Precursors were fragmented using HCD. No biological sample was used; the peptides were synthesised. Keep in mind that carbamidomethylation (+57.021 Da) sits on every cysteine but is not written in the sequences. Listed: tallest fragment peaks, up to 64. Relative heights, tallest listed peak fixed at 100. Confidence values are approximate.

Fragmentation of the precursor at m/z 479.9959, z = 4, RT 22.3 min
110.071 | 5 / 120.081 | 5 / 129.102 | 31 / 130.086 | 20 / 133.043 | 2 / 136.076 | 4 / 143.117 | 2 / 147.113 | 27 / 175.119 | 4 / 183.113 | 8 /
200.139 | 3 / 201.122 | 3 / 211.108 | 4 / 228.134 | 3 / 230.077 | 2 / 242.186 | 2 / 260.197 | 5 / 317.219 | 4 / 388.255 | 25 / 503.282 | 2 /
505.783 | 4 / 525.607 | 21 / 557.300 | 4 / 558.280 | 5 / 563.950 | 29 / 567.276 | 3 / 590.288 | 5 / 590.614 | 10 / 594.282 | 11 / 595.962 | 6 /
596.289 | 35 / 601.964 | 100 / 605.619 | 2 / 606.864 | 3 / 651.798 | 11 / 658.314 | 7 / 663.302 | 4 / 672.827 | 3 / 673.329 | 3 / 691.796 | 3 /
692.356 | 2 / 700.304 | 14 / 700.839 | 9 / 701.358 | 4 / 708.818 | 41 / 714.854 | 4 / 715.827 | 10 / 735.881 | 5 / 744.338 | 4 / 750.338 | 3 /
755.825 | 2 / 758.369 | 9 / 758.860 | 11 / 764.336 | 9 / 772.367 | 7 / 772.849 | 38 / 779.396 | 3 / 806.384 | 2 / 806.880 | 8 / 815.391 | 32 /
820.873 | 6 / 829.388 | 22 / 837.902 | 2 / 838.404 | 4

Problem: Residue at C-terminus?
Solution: K, lysine.

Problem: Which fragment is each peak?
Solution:
147.113 → y1+
260.197 → y2+
317.219 → y3+
388.255 → y4+
503.282 → y5+
525.607 → y14+++
563.950 → y15+++
601.964 → y16+++
228.134 → b2+
829.388 → b15++
129.102 → y1-H2O+
130.086 → y1-NH3+
242.186 → y2-H2O+
692.356 → y12-NH3++
735.881 → y13-NH3++
779.396 → y14-NH3++
211.108 → b2-NH3+
820.873 → b15-NH3++
200.139 → a2+
230.077 → internal-ND
133.043 → imm C(cam)

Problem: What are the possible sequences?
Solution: LNDSSSRRPQLCDAGLK [0.99]

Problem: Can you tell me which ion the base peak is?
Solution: The peak at m/z 601.964 is y16+++: the last 16 residues (NDSSSRRPQLCDAGLK), charge 3+.

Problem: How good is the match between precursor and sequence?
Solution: The m/z calculates to 479.9956, so the error is +0.6 ppm.